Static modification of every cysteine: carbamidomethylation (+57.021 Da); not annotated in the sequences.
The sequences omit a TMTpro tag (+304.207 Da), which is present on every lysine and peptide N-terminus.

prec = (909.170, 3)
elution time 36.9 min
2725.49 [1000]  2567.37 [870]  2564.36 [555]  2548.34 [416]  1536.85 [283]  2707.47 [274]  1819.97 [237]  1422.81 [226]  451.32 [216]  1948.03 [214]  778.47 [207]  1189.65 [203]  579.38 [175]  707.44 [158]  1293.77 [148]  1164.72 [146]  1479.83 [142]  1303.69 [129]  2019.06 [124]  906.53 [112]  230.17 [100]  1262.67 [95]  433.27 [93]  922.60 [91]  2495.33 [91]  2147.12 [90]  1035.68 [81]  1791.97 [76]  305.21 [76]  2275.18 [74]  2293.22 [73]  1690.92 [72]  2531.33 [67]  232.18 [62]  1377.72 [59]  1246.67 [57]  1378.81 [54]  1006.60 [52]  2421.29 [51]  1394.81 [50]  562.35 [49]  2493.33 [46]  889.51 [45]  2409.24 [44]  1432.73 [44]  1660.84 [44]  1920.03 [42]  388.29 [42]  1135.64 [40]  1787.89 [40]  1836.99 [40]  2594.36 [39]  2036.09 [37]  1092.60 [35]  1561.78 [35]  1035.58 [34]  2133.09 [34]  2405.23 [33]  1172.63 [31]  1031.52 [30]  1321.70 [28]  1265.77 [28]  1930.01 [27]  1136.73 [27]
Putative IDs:
* QGKLEEEGGPGEQAQQK (confidence 0.99)
Modifications: only the fixed ones | Chemical formula: C98[13C]21H196N26[15N]6O39 | Calculated mass: 2724.4864 Da | Share of listed intensity explained: 60% | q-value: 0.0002 | Source protein: Transcription elongation factor A like 5 (Tceal5, M0RDJ7) | Residues: 79-95 | Protein's organism: Rattus norvegicus | Order not shown by the fragments: G2-K3
Peak labels: 2725.49 is precursor, 1536.85 is b9, 1819.97 is b12, 1422.81 is b7, 451.32 is y1, 1948.03 is b13, 778.47 is y4, 1189.65 is y8, 579.38 is y2, 707.44 is y3, 1293.77 is b6, 1164.72 is b5, 1479.83 is b8, 1303.69 is y10, 2019.06 is b14, 906.53 is y5, 433.27 is b1, 922.60 is b3, 2147.12 is b15, 1035.68 is b4, 1791.97 is a12, 305.21 is tag ion, 2275.18 is b16, 2293.22 is y16, 1690.92 is b11, 1246.67 is y9, 1394.81 is a7, 562.35 is y2-NH3, 889.51 is y5-NH3, 1432.73 is y11, 1920.03 is a13, 1092.60 is y7, 1561.78 is y12, 1035.58 is y6, 1172.63 is y8-NH3, 1265.77 is a6, 1930.01 is b13-H2O, 1136.73 is a5

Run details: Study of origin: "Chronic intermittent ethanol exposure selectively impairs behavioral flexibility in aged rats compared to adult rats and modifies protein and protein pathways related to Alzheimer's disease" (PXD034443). The sample was obtained from Rattus norvegicus. The sample: material: hippocampus; time: aged (70 weeks old at start); tmt mix: ethanol gavage and water gavage rats; fraction: 21. The digest was prepared with trypsin. Acquired on Q Exactive HF.